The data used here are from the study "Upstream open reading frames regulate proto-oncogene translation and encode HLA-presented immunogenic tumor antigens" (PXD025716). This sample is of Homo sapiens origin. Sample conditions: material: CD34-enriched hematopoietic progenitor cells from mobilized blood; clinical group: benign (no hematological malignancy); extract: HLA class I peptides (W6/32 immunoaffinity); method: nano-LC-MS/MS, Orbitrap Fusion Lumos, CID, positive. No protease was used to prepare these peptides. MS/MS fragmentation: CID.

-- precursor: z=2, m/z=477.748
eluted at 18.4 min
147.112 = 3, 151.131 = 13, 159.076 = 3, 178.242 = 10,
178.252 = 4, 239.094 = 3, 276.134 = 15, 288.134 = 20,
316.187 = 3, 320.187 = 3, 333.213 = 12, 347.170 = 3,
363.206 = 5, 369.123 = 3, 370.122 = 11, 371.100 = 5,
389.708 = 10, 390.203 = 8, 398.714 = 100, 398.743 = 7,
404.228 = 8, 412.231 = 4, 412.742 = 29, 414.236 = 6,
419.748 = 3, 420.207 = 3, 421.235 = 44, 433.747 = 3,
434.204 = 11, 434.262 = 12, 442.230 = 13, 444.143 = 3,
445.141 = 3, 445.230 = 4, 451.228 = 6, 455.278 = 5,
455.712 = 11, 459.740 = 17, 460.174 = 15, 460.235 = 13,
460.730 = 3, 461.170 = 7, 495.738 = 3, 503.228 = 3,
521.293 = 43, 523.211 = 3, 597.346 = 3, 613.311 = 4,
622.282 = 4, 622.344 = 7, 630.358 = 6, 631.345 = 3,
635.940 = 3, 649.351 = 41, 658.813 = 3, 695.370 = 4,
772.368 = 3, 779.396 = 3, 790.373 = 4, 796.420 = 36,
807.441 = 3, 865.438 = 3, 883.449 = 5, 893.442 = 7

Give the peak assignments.
m/z 147.112: y(1)
m/z 333.213: y(3)
m/z 434.262: y(4)
m/z 521.293: y(5)
m/z 649.351: y(6)
m/z 796.420: y(7)
m/z 398.714: y(7)++
m/z 883.449: y(8)
m/z 442.230: y(8)++
m/z 159.076: b(2)
m/z 434.204: b(4)
m/z 622.282: b(6)
m/z 316.187: y(3)-NH3
m/z 631.345: y(6)-H2O
m/z 779.396: y(7)-NH3
m/z 389.708: y(7)-H2O++
m/z 390.203: y(7)-NH3++
m/z 865.438: y(8)-H2O
m/z 288.134: b(3)-H2O
m/z 503.228: b(5)-H2O
m/z 790.373: b(8)-H2O
m/z 276.134: int(FQ)

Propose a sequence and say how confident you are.
ASFQSTSVK
Conf.: 0.99

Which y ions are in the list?
y1, y3, y4, y5, y6, y7 and y8.

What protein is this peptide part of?
LIM domain and actin-binding protein 1 (LIMA1, Q9UHB6), residues 595 to 603.

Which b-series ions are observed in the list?
b2, b4 and b6.